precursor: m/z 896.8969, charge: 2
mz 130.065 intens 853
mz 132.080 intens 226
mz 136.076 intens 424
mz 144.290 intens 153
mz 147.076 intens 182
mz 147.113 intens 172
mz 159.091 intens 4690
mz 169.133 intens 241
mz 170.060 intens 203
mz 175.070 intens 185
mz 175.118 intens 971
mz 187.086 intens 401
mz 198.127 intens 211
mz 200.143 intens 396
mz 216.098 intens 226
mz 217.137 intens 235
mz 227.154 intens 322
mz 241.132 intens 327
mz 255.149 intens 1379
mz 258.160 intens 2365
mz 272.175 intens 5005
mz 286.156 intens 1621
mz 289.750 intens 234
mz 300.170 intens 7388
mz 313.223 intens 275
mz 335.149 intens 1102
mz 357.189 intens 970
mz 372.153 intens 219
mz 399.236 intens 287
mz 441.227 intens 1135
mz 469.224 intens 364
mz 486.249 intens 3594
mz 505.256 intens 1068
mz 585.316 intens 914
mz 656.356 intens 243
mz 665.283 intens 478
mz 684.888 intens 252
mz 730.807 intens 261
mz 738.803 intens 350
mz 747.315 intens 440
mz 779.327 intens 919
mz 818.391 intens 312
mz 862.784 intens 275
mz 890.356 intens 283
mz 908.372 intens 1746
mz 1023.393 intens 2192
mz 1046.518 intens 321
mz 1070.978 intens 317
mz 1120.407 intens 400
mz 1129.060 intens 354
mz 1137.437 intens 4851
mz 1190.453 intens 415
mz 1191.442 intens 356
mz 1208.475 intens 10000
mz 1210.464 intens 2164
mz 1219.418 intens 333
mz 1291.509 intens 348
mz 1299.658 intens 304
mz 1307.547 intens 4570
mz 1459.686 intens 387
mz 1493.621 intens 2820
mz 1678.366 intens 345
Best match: WLWVANDENC[Carbamidomethyl]GIC[Carbamidomethyl]R
Estimated confidence: 0.99
Lower-ranked matches: none in contention
Calculated mass: 1791.7821 Da | Bond coverage: 11 of 13 | Taxon: Homo sapiens | Stretches of unproven order: W1-L2, G11-I12
Interpreted peaks:
y(10)	1208.475
b(2)	300.170
a(2)	272.175
y(9)	1137.437
imm W	159.091
y(11)	1307.547
b(3)	486.249
y(12)	1493.621
int(WV-CO)	258.160
y(8)	1023.393
y(7)	908.372
int(WV)	286.156
y(2)	335.149
y(4)	505.256
y(1)	175.118
int(WVA)	357.189
y(6)	779.327
b(4)	585.316
y(5)	665.283
y(12)^2	747.315
y(9)-NH3	1120.407
y(10)-NH3	1191.442
y(12)-NH3^2	738.803
int(LWV)	399.236
y(7)-H2O	890.356
b(5)	656.356

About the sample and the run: The sample derives from Homo sapiens. The sample: strain: K562; treatment: none (nuclear proteome); extract: nuclear extract, FASP digest; method: label-free, SAX fractionation; fraction: SAX pH 4. Fragmentation was done with HCD.